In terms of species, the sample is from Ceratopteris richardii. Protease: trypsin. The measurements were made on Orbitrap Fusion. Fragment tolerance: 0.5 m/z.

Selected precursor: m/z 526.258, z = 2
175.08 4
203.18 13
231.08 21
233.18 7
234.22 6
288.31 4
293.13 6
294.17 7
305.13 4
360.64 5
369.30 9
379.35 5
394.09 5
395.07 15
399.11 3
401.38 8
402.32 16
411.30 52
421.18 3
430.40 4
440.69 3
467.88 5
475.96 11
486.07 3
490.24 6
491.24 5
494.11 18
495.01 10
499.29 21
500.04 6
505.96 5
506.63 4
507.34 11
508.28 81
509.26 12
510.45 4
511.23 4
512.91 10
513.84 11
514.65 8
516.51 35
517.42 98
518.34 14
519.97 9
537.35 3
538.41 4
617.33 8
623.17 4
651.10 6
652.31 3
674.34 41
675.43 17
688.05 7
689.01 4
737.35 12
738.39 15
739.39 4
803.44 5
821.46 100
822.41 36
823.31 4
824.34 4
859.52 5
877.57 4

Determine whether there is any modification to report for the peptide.
Yes. On the peptide: oxidation on M3.

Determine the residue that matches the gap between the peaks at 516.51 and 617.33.
The spacing of 100.82 matches threonine (T), whose residue mass is 101.05.

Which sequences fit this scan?
TEM(ox)GTDLLR
Reliability: secure, 99%
Other candidates: none found

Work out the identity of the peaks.
821.46	y7
517.42	prec-18^2+
411.30	y7^2+
674.34	y6
822.41	y7 isotope
516.51	y4
231.08	b2
499.29	y4-17
675.43	y6 isotope
402.32	y7-18^2+
203.18	a2
475.96	y8^2+
401.38	y3
617.33	y5
651.10	b6
803.44	y7-18
859.52	b8-18
288.31	y2
877.57	b8
175.08	y1

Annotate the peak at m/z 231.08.
The signal at m/z 231.08 corresponds to b2, namely the first 2 residues (TE), charge 1+.

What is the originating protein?
Phenylalanine ammonia-lyase (KP509_35G045000, A0A8T2QGH7), residues 680 to 688.